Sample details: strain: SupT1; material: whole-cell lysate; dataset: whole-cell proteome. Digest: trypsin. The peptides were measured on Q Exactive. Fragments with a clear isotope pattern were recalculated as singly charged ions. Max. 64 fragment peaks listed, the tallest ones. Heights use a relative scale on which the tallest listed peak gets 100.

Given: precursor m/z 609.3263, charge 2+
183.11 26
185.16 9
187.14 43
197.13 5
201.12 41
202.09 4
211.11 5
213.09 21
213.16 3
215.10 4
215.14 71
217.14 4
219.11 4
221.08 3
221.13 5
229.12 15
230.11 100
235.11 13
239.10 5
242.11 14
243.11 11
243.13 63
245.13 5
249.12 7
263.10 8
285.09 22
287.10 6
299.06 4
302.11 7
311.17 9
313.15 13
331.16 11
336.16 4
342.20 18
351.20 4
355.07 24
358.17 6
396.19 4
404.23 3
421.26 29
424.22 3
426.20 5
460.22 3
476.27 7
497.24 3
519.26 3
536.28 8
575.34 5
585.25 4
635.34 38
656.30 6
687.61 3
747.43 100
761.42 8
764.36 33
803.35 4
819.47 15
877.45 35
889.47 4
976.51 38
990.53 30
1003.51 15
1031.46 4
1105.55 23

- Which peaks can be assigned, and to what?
  476.27 (y4) | 575.34 (y5) | 761.42 (y6) | 889.47 (y7) | 1003.51 (y8) | 215.14 (b2) | 197.13 (b2-H2O) | 311.17 (b3-H2O) | 187.14 (a2)

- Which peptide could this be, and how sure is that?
  TLNQWVMGIR (prob. 0.99)

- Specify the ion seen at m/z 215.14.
  The annotation at m/z 215.14 is b2, which stands for the first 2 residues (TL), charge 1+.